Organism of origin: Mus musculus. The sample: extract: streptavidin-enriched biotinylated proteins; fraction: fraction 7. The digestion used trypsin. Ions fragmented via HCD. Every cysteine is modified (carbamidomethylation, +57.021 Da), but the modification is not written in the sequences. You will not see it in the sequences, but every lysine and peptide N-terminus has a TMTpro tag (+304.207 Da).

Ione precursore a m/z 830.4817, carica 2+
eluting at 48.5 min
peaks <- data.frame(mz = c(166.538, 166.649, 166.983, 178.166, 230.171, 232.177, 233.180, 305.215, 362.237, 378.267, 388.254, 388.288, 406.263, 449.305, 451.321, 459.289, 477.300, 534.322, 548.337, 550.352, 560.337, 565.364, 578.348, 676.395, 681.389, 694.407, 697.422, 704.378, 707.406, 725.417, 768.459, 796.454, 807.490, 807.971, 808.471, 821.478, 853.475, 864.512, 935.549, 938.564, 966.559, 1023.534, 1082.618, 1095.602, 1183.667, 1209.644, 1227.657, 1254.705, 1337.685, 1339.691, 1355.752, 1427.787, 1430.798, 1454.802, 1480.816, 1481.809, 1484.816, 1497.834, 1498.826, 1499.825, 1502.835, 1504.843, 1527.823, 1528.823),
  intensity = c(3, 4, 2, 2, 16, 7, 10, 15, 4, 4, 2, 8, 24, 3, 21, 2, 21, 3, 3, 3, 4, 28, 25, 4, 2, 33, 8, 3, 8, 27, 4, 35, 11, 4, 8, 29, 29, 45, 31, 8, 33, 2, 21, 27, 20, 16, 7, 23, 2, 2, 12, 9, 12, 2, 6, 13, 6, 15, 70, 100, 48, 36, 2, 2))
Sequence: TATFAGIENK
Confidence: almost certain, 99%
Mods: only the fixed ones
Calculated monoisotopic mass: 1658.9489 Da
Species: Mus musculus
Precursor neutral mass: 1658.949 Da
Order taken from the database: none
Peak assignments: 451.32 is y1, 565.36 is y2, 694.41 is y3, 807.49 is y4, 864.51 is y5, 935.55 is y6, 1082.62 is y7, 1183.67 is y8, 1254.71 is y9, 406.26 is b1, 477.30 is b2, 578.35 is b3, 725.42 is b4, 796.45 is b5, 853.48 is b6, 966.56 is b7, 1095.60 is b8, 1209.64 is b9, 548.34 is y2-NH3, 676.40 is y3-H2O, 459.29 is b2-H2O, 560.34 is b3-H2O, 707.41 is b4-H2O, 378.27 is a1, 449.31 is a2, 550.35 is a3, 697.42 is a4, 768.46 is a5, 938.56 is a7, 821.48 is precursor-H2O^2+, 305.22 is cleaved tag